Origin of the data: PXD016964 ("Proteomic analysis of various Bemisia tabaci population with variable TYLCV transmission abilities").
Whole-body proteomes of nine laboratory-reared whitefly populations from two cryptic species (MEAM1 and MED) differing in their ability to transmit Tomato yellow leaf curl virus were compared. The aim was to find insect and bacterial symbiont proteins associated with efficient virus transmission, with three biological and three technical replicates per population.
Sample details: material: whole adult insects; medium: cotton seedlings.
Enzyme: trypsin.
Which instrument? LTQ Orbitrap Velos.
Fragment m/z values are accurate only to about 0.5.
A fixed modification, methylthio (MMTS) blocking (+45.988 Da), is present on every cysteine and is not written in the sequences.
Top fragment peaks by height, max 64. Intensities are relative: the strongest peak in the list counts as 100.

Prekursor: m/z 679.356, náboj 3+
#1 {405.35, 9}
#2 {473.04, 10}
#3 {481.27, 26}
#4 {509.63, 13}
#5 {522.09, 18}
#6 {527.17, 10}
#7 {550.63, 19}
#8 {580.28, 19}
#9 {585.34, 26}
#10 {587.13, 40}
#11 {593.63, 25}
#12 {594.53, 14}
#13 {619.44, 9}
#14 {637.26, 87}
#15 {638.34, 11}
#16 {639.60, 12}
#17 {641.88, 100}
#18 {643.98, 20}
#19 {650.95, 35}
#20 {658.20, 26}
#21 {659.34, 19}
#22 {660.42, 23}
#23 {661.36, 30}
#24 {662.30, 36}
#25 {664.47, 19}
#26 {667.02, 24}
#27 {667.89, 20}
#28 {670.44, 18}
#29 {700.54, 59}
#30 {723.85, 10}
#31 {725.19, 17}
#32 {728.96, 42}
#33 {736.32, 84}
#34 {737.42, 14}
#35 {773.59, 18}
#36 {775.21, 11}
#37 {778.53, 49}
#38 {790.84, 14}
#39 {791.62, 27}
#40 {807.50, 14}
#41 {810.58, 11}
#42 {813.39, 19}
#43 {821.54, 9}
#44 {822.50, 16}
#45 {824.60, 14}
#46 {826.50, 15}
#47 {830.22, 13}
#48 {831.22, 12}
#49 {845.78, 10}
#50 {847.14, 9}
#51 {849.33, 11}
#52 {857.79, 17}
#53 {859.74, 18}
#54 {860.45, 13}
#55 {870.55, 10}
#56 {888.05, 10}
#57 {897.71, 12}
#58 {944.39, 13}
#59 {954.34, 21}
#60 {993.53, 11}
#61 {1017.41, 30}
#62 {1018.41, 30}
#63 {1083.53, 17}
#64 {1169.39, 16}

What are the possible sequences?
NM(+15.99)IIVPEMVGSIVGVYNGK (99%)

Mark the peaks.
481.27  y(4)
580.28  y(5)
637.26  y(6)
638.34  y(6) isotope
641.88  b(12)-H2O++
650.95  b(12)++
700.54  b(13)++
728.96  b(14)++
736.32  y(7)
737.42  y(7) isotope
778.53  b(15)++
813.39  b(7)
849.33  y(8)
888.05  y(17)++
944.39  b(8)
993.53  y(10)

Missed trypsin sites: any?
No, none.

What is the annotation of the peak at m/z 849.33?
The peak at m/z 849.33 belongs to y(8), i.e. the last 8 residues (IVGVYNGK), charge 1+.

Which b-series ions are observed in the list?
b7, b8, b12, b13, b14 and b15.